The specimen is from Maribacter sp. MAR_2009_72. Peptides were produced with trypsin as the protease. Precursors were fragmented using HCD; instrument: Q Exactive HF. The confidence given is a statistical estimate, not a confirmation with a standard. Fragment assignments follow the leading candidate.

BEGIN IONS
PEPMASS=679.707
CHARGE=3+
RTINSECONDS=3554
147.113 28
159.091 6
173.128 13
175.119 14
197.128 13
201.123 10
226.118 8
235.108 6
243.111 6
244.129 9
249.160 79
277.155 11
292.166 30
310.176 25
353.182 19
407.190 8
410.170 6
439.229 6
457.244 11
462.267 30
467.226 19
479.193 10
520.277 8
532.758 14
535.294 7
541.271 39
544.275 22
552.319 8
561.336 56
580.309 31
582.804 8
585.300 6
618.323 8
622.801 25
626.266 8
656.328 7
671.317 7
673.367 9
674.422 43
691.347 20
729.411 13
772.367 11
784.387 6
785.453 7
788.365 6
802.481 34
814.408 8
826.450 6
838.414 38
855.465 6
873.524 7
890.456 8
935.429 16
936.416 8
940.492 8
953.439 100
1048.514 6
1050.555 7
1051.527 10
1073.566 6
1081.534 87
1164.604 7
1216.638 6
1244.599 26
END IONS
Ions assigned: y1 (175.119) | y4 (462.267) | y5 (561.336) | y6 (674.422) | y7 (802.481) | y8 (873.524) | y11 (1216.638) | y13^2 (729.411) | b3 (353.182) | b4 (467.226) | b5 (580.309) | b9 (1050.555) | b10 (1164.604) | b10^2 (582.804) | b11^2 (618.323) | y7-NH3 (785.453) | a2 (197.128) | a4 (439.229) | a5 (552.319)
Rank 1: [Gln->pyro-Glu]-QIQNIIKDNNAQIVTVSR, probability 99%
Modified residues: cyclisation to pyroglutamate on the N-terminus; Monoisotopic mass: 2036.1015 Da; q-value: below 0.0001; Protein: Acetolactate synthase small subunit (SAMN05192540_2743, A0A1H4R2H6); Position in protein: 104-121